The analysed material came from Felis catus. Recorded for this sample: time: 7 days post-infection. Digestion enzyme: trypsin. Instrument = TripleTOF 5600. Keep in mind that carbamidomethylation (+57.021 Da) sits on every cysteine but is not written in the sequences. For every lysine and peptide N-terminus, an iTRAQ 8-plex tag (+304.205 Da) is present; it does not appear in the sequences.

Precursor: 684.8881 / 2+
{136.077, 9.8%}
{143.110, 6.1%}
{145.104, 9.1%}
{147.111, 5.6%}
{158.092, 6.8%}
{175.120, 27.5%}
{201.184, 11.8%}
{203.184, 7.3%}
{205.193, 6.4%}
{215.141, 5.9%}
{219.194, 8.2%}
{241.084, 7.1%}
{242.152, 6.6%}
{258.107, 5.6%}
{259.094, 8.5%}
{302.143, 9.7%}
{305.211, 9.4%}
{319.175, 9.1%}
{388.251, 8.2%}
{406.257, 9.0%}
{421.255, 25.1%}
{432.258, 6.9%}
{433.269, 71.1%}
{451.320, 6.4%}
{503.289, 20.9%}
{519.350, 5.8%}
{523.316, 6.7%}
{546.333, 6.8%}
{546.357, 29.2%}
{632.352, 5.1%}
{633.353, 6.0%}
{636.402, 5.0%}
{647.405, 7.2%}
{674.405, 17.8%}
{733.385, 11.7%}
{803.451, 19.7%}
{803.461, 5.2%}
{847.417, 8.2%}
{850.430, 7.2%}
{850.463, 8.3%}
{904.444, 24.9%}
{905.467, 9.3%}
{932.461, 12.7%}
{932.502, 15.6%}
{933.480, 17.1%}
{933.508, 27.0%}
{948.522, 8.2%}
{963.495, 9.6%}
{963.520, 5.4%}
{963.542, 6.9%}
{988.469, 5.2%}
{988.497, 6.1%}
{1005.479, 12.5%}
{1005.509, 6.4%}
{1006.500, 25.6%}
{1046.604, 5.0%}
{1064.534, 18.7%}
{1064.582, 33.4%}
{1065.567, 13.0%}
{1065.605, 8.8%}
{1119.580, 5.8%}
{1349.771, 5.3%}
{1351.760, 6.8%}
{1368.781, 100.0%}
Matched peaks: 158.09 -> y1-NH3 | 175.12 -> y1 | 305.21 -> tag ion | 406.26 -> b1 | 421.26 -> y3 | 519.35 -> b2 | 647.41 -> b3 | 850.43 -> y7 | 948.52 -> b6 | 963.52 -> y8 | 1368.78 -> prec
Candidate: TIQVSDFVR (0.90)
Calculated monoisotopic mass: 1367.7716 Da
Backbone bonds with an ion: 5 of 8
Taxon: Felis catus
Observed mass: 1367.762 Da
Residues whose order the peaks leave open: V4-D6, F7-V8
Probably mixed in: QIQEEITGNTEALSGR, 3+, precursor 684.03. Ions: 432.26 -> y4 | 503.29 -> y5 | 733.39 -> y7 | 803.45 -> b4 | 847.42 -> y8 | 904.44 -> y9